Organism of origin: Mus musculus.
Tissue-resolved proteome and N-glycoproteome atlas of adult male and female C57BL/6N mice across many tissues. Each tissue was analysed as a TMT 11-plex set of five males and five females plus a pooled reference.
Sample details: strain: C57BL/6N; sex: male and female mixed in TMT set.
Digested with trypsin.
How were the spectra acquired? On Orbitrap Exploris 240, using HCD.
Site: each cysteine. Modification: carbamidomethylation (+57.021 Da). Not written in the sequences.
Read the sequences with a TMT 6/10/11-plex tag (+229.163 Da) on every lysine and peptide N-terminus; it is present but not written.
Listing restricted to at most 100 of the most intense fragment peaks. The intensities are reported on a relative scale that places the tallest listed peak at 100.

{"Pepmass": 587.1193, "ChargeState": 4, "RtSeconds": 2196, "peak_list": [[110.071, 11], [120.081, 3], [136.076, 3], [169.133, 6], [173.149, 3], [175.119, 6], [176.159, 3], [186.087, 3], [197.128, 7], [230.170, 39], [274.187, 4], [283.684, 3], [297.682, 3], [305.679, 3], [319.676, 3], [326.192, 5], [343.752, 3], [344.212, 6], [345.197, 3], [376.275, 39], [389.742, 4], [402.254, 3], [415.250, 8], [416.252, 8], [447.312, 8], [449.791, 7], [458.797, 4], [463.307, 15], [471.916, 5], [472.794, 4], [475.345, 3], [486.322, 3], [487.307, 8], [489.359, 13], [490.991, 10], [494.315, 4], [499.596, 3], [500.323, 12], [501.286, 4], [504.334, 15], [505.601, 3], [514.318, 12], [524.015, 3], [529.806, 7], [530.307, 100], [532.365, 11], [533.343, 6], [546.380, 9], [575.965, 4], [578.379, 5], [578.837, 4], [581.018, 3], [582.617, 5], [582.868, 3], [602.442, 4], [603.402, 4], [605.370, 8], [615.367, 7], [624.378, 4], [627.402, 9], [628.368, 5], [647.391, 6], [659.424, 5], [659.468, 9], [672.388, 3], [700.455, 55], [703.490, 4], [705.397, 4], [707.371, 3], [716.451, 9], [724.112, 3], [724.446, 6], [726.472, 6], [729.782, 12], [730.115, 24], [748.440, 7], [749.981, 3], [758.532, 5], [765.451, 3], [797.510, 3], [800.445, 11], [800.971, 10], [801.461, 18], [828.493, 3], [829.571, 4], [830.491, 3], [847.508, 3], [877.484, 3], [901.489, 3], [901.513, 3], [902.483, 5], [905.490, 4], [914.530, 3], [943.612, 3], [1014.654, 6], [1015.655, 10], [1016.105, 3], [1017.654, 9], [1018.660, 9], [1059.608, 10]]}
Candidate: VKPDKSGVVTDGVK 0.99
Molecular formula: C94[13C]16H189N21[15N]4O29 | Mass error: -0.9 ppm | Intensity explained: 22% | Stretches of unproven order: V1-K2, P3-D4, K5-V8
Assigned peaks:
230.170 cleaved tag
376.275 y1
500.323 b8^3
532.365 y3
415.250 y6-H2O^2
605.370 b11^3
748.440 y5
449.791 b4^2
533.343 b9^3
724.446 y10^2
647.391 y4
582.617 precursor-H2O^4
624.378 b12^3
475.345 y2
847.508 y6
343.752 b2^2
830.491 y12^2
582.868 precursor-NH3^4
749.981 b8^2